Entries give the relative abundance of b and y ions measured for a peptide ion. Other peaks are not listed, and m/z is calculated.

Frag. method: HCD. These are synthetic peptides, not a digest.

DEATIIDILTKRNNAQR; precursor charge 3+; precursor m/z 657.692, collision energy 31
1. 175.119/9 (y1)
2. 245.077/57 (b2)
3. 316.114/21 (b3)
4. 417.162/16 (b4)
5. 443.752/1 (y7 2+)
6. 494.276/4 (y8 2+)
7. 530.246/2 (b5)
8. 550.818/5 (y9 2+)
9. 602.300/2 (y5)
10. 607.360/23 (y10 2+)
11. 664.873/40 (y11 2+)
12. 721.415/100 (y12 2+)
13. 758.402/1 (y6)
14. 777.957/61 (y13 2+)
15. 828.481/69 (y14 2+)
16. 864.000/67 (y15 2+)

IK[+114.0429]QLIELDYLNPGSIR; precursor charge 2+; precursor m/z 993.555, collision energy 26
1. 175.119/8 (y1)
2. 356.229/28 (b2)
3. 484.288/27 (b3)
4. 529.309/79 (y5)
5. 597.372/42 (b4)
6. 643.352/52 (y6)
7. 710.456/62 (b5)
8. 756.436/25 (y7)
9. 815.944/7 (y14 2+)
10. 839.499/29 (b6)
11. 919.500/34 (y8)
12. 937.013/18 (y15 2+)
13. 952.583/38 (b7)
14. 1034.526/54 (y9)
15. 1067.609/18 (b8)
16. 1147.611/51 (y10)
17. 1230.673/17 (b9)
18. 1276.653/100 (y11)
19. 1343.757/28 (b10)
20. 1389.737/48 (y12)
21. 1457.800/36 (b11)
22. 1630.880/34 (y14)

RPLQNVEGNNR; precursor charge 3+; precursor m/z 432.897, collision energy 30
1. 175.119/12 (y1)
2. 248.156/7 (b4 2+)
3. 254.161/24 (b2)
4. 289.162/4 (y2)
5. 305.177/6 (b5 2+)
6. 354.711/5 (b6 2+)
7. 367.245/28 (b3)
8. 403.205/4 (y3)
9. 460.226/72 (y4)
10. 495.304/26 (b4)
11. 589.269/100 (y5)
12. 609.347/90 (b5)
13. 688.337/9 (y6)
14. 708.415/10 (b6)
15. 802.380/6 (y7)

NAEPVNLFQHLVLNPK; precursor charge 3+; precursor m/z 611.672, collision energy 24
1. 186.087/25 (b2)
2. 244.166/4 (y2)
3. 315.130/22 (b3)
4. 358.208/2 (y3)
5. 471.293/1 (y4)
6. 548.319/4 (y9 2+)
7. 604.861/2 (y10 2+)
8. 661.883/7 (y11 2+)
9. 683.445/1 (y6)
10. 711.417/2 (y12 2+)
11. 759.943/100 (y13 2+)
12. 820.504/2 (y7)
13. 824.464/18 (y14 2+)
14. 859.983/2 (y15 2+)
15. 948.562/1 (y8)
16. 1095.631/2 (y9)

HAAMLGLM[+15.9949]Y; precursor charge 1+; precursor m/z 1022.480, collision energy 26
1. 209.103/13 (b2)
2. 280.140/18 (b3)
3. 329.117/14 (y2)
4. 411.181/45 (b4)
5. 524.265/70 (b5)
6. 581.286/37 (b6)
7. 612.306/19 (y5)
8. 694.370/75 (b7)
9. 743.347/7 (y6)
10. 814.384/13 (y7)
11. 841.406/100 (b8)

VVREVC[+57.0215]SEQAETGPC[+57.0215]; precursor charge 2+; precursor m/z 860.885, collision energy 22
1. 179.048/3 (y1)
2. 276.101/100 (y2)
3. 333.123/80 (y3)
4. 355.245/4 (b3)
5. 434.170/54 (y4)
6. 484.288/2 (b4)
7. 563.213/15 (y5)
8. 579.782/2 (b10 2+)
9. 583.356/12 (b5)
10. 634.250/11 (y6)
11. 644.304/2 (b11 2+)
12. 694.827/2 (b12 2+)
13. 723.338/4 (b13 2+)
14. 743.387/8 (b6)
15. 761.817/3 (y13 2+)
16. 762.309/7 (y7)
17. 771.865/5 (b14 2+)
18. 830.419/4 (b7)
19. 891.351/2 (y8)
20. 959.461/8 (b8)
21. 978.383/3 (y9)
22. 1087.520/12 (b9)
23. 1138.414/4 (y10)
24. 1158.557/13 (b10)
25. 1287.600/28 (b11)
26. 1388.647/27 (b12)
27. 1445.669/28 (b13)

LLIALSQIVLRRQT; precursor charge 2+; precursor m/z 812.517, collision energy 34
1. 227.175/100 (b2)
2. 340.259/50 (b3)
3. 411.297/50 (b4)
4. 688.959/33 (b12 2+)
5. 699.433/17 (y12 2+)
6. 739.471/17 (b7)
7. 752.988/33 (b13 2+)

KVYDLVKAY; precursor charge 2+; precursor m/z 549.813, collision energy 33
1. 182.081/100 (y1)
2. 228.171/19 (b2)
3. 253.118/22 (y2)
4. 381.213/48 (y3)
5. 391.234/5 (b3)
6. 459.276/10 (b8 2+)
7. 480.282/8 (y4)
8. 506.261/8 (b4)
9. 593.366/6 (y5)
10. 619.345/19 (b5)
11. 708.393/10 (y6)
12. 718.413/29 (b6)
13. 846.508/6 (b7)
14. 871.456/24 (y7)
15. 970.524/8 (y8)

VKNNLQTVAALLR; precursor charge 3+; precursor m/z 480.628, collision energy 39
1. 175.119/28 (y1)
2. 228.171/6 (b2)
3. 285.174/2 (b5 2+)
4. 288.203/10 (y2)
5. 342.214/2 (b3)
6. 349.203/1 (b6 2+)
7. 399.727/1 (b7 2+)
8. 401.287/17 (y3)
9. 456.257/7 (b4)
10. 472.324/39 (y4)
11. 543.361/100 (y5)
12. 569.341/6 (b5)
13. 642.430/21 (y6)
14. 697.399/2 (b6)
15. 743.477/23 (y7)
16. 798.447/3 (b7)
17. 871.536/3 (y8)

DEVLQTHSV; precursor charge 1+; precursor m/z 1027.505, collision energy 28
1. 245.077/17 (b2)
2. 342.177/100 (y3)
3. 344.145/44 (b3)
4. 443.225/78 (y4)
5. 457.229/25 (b4)
6. 571.283/34 (y5)
7. 585.288/9 (b5)
8. 684.367/35 (y6)
9. 686.336/34 (b6)
10. 783.436/17 (y7)
11. 823.394/62 (b7)
12. 910.427/71 (b8)
13. 912.479/12 (y8)

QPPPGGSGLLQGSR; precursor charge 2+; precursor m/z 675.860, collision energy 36
1. 175.119/13 (y1)
2. 226.119/3 (b2)
3. 319.172/11 (y3)
4. 323.171/4 (b3)
5. 447.231/11 (y4)
6. 514.778/57 (y11 2+)
7. 560.315/14 (y5)
8. 563.304/100 (y12 2+)
9. 611.831/3 (y13 2+)
10. 673.399/5 (y6)
11. 730.421/15 (y7)
12. 817.453/12 (y8)
13. 874.474/19 (y9)
14. 931.496/51 (y10)
15. 1028.548/87 (y11)
16. 1089.569/1 (b12)
17. 1125.601/95 (y12)

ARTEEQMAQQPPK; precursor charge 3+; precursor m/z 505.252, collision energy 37
1. 147.113/5 (y1)
2. 228.146/4 (b2)
3. 244.166/27 (y2)
4. 294.143/4 (b5 2+)
5. 329.193/3 (b3)
6. 341.218/100 (y3)
7. 358.172/2 (b6 2+)
8. 423.692/1 (b7 2+)
9. 458.236/21 (b4)
10. 469.277/4 (y4)
11. 587.278/37 (b5)
12. 597.336/8 (y5)
13. 668.373/25 (y6)
14. 715.337/53 (b6)
15. 799.413/9 (y7)
16. 846.377/10 (b7)
17. 917.415/4 (b8)
18. 1045.473/2 (b9)

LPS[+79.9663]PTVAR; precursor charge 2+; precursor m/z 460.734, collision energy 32
1. 175.119/15 (y1)
2. 211.144/14 (b2)
3. 246.156/9 (y2)
4. 272.166/9 (y5 2+)
5. 345.224/7 (y3)
6. 378.142/10 (b3)
7. 404.192/100 (y7 2+)
8. 446.272/9 (y4)
9. 543.325/73 (y5)
10. 710.323/7 (y6)
11. 807.376/3 (y7)

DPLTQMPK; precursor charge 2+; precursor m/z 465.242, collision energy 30
1. 147.113/18 (y1)
2. 213.087/42 (b2)
3. 244.166/93 (y2)
4. 326.171/15 (b3)
5. 375.206/28 (y3)
6. 407.728/44 (y7 2+)
7. 427.219/7 (b4)
8. 503.265/17 (y4)
9. 555.277/3 (b5)
10. 604.312/100 (y5)
11. 686.318/2 (b6)
12. 717.396/72 (y6)
13. 814.449/3 (y7)